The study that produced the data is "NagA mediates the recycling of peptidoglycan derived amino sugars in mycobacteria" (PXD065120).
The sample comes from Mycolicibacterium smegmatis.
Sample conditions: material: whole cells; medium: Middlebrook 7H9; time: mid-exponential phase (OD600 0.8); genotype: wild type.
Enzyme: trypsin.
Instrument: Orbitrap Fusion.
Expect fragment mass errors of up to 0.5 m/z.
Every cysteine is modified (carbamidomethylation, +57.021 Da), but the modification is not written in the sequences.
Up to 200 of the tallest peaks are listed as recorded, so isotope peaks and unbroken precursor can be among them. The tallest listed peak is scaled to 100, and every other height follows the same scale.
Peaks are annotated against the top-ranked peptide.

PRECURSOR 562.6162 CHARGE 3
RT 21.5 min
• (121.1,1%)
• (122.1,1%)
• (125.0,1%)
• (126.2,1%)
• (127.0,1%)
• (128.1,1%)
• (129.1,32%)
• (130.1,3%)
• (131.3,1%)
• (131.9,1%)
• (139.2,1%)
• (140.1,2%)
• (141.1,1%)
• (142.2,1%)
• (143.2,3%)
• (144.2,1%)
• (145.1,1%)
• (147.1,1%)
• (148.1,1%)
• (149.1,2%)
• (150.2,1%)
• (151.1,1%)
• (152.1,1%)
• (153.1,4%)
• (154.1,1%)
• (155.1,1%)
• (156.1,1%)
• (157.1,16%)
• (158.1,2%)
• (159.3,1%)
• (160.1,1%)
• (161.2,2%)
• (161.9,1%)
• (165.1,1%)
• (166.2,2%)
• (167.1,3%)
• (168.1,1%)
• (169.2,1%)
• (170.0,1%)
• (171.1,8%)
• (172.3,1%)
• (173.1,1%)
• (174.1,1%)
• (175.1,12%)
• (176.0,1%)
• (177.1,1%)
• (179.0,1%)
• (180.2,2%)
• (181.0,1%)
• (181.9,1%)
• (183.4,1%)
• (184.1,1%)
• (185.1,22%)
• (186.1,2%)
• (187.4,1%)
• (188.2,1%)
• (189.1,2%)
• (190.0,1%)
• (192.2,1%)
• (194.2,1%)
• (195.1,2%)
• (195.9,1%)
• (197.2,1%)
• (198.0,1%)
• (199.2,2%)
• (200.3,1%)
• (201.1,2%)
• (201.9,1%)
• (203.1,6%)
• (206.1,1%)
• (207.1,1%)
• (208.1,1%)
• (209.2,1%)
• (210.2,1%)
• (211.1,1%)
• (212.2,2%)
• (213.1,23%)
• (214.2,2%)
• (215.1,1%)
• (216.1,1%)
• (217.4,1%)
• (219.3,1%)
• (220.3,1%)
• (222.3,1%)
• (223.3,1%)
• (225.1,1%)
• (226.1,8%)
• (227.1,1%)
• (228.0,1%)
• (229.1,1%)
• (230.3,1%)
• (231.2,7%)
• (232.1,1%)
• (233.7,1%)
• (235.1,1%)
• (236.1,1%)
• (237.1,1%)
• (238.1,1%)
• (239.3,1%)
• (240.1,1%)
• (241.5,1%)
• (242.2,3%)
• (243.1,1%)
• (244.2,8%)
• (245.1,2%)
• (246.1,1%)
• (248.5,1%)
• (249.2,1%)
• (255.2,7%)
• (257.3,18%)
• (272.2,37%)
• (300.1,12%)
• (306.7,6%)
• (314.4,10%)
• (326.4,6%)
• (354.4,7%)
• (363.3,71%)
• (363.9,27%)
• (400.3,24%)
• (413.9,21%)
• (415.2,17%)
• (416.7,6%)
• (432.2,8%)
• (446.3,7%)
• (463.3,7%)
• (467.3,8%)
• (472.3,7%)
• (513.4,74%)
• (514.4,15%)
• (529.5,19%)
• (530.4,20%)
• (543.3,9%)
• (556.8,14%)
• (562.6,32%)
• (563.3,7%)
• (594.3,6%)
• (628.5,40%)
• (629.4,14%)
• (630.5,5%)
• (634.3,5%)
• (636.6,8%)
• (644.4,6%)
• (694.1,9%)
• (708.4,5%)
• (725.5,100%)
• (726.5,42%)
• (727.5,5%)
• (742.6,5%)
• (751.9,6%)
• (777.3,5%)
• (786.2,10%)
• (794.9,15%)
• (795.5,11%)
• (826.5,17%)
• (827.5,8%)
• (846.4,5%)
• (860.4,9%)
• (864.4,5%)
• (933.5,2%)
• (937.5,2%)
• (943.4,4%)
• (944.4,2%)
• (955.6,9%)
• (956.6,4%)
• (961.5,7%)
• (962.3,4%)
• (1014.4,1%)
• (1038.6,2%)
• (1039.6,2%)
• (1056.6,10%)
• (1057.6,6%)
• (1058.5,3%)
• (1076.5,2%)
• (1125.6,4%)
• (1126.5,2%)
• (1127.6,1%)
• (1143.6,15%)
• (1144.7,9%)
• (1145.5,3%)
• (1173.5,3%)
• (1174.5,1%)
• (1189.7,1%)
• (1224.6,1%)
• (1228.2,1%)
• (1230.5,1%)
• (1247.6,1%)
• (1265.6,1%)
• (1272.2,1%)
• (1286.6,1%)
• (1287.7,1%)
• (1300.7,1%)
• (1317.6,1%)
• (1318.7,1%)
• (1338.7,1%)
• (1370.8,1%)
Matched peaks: y1 (175.1), y3 (400.3), y4 (513.4), y4++ (257.3), y5 (628.5), y6 (725.5), y6++ (363.3), y7 (826.5), y7++ (413.9), y8 (955.6), y9 (1056.6), y10 (1143.6), y11++ (636.6), y12++ (694.1), y14++ (794.9), b2 (185.1), b3 (300.1), b5 (543.3), b8 (860.4), b9 (961.5), b11 (1173.5), y2-NH3 (255.2), y8-H2O (937.5), y10-H2O (1125.6), y14-H2O++ (786.2), b2-H2O (167.1), b9-H2O (943.4), a2 or y1-H2O (157.1), y2 or a3 (272.2), precursor-H2O+++ (556.8), y4 isotope (514.4), y5 isotope (629.4), y6 isotope (726.5), y7 isotope (827.5), b9-H2O isotope (944.4), y8 isotope (956.6), b9 isotope (962.3), y9 isotope (1057.6), y10-H2O isotope (1126.5), y10 isotope (1144.7), b11 isotope (1174.5)
Possible identities: {"PSDDKSTETPDIKPR": "99%"}
Elemental formula: C70H116N20O28 | Theoretical neutral mass: 1684.8268 Da | Error: -0.0 ppm | Intensity explained: 61% | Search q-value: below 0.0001 | Stretches of unproven order: K13-P14